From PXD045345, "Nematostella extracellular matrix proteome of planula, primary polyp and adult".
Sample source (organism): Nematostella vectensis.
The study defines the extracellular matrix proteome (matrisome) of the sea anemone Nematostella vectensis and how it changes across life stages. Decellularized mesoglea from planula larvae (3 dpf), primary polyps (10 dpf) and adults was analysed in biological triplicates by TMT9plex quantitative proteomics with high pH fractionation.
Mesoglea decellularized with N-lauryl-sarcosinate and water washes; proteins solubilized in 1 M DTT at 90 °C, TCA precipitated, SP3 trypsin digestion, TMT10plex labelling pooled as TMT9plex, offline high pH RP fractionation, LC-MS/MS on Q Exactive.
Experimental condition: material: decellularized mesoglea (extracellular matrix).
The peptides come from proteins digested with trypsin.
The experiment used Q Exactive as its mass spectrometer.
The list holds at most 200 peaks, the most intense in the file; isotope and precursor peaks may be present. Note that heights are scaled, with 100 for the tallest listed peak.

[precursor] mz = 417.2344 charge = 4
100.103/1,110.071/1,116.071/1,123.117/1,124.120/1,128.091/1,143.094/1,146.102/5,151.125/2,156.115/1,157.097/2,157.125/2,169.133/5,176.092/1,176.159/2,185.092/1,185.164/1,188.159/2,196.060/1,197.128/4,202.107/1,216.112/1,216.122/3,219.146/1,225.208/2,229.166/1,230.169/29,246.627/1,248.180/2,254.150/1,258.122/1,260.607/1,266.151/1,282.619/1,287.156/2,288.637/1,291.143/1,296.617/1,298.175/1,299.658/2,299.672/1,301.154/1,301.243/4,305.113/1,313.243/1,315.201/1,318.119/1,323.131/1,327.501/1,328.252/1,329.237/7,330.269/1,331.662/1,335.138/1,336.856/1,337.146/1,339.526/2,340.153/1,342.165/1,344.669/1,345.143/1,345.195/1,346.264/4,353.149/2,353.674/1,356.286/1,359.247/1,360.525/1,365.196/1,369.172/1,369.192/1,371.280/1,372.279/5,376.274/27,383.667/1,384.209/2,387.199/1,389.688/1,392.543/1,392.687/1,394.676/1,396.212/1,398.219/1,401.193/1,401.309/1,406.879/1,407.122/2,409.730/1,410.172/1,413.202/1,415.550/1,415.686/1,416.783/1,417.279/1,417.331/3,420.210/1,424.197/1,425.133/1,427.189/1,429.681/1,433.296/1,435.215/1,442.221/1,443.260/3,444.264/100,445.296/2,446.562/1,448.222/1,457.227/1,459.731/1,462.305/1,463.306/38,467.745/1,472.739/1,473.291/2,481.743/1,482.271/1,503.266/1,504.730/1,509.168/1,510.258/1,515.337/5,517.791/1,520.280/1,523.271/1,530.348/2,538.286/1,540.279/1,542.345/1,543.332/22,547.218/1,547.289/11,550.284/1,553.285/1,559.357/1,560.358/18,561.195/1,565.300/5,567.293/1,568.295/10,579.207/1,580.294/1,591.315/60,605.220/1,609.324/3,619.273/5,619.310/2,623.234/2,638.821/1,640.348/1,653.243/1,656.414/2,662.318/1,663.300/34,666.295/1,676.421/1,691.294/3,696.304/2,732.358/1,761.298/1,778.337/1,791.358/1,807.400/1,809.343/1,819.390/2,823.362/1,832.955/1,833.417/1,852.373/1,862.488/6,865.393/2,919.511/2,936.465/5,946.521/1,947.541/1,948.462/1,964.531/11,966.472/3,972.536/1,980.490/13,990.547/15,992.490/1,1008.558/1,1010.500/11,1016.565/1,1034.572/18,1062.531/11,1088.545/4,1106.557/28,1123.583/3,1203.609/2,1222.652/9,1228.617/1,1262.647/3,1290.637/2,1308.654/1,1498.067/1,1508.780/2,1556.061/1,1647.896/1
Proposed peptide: [TMT6plex]-VDVLPVTDPSK[TMT6plex] and a calcium ion in place of two protons (+37.947 Da), position not fixed by the fragments (prob. 90%)
Protein match: Calponin-homology (CH) domain-containing protein (NEMVEDRAFT_v1g239614, A7RNL3)
Protein positions: 1570-1580
Protein's organism: Nematostella vectensis
Precursor neutral mass: 1664.908 Da
Interpreted peaks: 157.097 is int(PS-CO), 169.133 is int(PV-CO), 185.092 is int(PS), 197.128 is int(PV), 230.169 is cleaved tag, 298.175 is int(PVT), 301.243 is a1, 329.237 is b1, 359.247 is y1-NH3, 376.274 is y1, 444.264 is b2, 445.296 is y2-H2O, 448.222 is y6-H2O++, 457.227 is y6++, 463.306 is y2, 515.337 is a3, 542.345 is y3-H2O, 543.332 is b3, 553.285 is y8-H2O++, 560.358 is y3, 656.414 is b4, 696.304 is y4-NH3, 992.490 is y7-H2O, 1010.500 is y7, 1088.545 is b8-H2O, 1106.557 is b8, 1123.583 is y8, 1203.609 is b9, 1222.652 is y9, 1262.647 is a10, 1290.637 is b10